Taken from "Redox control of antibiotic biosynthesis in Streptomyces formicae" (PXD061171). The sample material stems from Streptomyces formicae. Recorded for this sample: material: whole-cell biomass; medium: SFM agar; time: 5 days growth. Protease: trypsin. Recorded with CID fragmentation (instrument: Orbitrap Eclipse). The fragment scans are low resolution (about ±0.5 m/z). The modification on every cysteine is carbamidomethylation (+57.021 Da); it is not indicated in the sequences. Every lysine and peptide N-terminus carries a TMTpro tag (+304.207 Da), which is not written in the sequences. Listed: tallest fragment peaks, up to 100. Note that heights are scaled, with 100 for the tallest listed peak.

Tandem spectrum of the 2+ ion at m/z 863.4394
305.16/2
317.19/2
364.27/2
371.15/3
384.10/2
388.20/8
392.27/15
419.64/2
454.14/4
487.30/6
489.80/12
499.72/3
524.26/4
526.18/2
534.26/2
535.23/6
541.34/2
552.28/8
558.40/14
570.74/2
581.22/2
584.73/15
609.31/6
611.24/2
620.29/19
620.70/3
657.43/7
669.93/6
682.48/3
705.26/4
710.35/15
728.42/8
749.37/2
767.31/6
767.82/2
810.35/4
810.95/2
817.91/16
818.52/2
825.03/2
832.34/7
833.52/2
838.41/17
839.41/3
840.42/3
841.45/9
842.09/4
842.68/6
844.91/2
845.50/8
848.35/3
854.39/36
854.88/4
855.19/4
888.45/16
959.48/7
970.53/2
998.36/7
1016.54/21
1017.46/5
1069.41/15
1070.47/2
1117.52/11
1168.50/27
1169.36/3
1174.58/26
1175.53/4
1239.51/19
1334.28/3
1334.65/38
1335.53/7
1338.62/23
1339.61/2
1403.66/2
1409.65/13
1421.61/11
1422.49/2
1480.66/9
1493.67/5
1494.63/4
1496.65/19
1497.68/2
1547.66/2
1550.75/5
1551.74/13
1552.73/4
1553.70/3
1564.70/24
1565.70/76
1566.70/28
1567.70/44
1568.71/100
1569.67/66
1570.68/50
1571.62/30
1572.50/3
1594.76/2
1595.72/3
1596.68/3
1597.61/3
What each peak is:
317.19	y3
364.27	a1
371.15	y4-NH3
388.20	y4
392.27	b1
487.30	y5
524.26	a2
534.26	b2-H2O
541.34	y6-NH3
552.28	b2
558.40	y6
609.31	b3
657.43	y7
682.48	a4
710.35	b4
728.42	y8
749.37	b5-H2O
767.31	b5
810.35	a6
838.41	b6
839.41	b6 13C
854.39	p-H2O 2+
888.45	y9
959.48	y10
998.36	b7
1016.54	y11
1017.46	y11 13C
1069.41	b8
1070.47	b8 13C
1117.52	y12
1168.50	b9
1169.36	b9 13C
1174.58	y13
1175.53	y13 13C
1239.51	b10
1334.65	y14
1335.53	y14 13C
1338.62	b11
1339.61	b11 13C
1409.65	b12
1480.66	b13
1551.74	b14
1552.73	b14 13C
Rank 1: SCGTGACAVAVAAAR
P(correct): 0.99
PTMs: only the fixed ones | Formula: C63[13C]7H121N21[15N]2O23S2 | Calculated mass: 1724.8623 Da | Error: +1.1 ppm | Intensity explained: 41% | Bond coverage: 14 of 14 | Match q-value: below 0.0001 | From protein: Diaminopimelate epimerase (dapF, A0ABY3WGH5) | Taxon: Streptomyces formicae | Residues whose order the peaks leave open: none